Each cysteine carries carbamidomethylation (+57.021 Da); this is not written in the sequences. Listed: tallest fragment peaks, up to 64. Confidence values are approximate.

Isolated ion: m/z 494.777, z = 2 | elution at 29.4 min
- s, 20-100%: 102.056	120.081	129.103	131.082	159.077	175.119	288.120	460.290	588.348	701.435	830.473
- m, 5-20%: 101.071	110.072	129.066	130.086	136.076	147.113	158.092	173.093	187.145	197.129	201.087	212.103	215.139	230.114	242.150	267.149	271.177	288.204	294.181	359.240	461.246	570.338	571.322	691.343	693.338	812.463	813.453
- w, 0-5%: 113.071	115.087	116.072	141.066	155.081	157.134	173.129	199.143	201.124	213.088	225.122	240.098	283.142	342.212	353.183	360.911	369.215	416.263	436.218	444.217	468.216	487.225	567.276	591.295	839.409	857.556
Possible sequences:
* SAELQTAIR, secure, 99%
PTMs: none
Formula: C41H73N13O15
Monoisotopic mass: 987.5349 Da
Bond coverage: 7 of 8
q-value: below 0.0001
Neutral mass: 987.539 Da
Peak annotations:
imm Q	101.071
imm E	102.056
a2	131.082
b2-H2O	141.066
internal-TA-H2O	155.081
y1-NH3	158.092
b2	159.077
internal-TA	173.093
y1	175.119
internal-AE	201.087
internal-QT-H2O	212.103
internal-QT	230.114
internal-LQ	242.150
y2-NH3	271.177
b3	288.120
y2	288.204
y3-NH3	342.212
y3	359.240
y4	460.290
y5-H2O	570.338
y5-NH3	571.322
y5	588.348
y6	701.435
y7-H2O	812.463
y7-NH3	813.453
y7	830.473

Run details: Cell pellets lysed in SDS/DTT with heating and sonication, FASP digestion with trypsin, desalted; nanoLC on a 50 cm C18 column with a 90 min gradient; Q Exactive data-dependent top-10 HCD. The sample: material: cell pellet. enzyme=trypsin. Analysis was carried out on Q Exactive.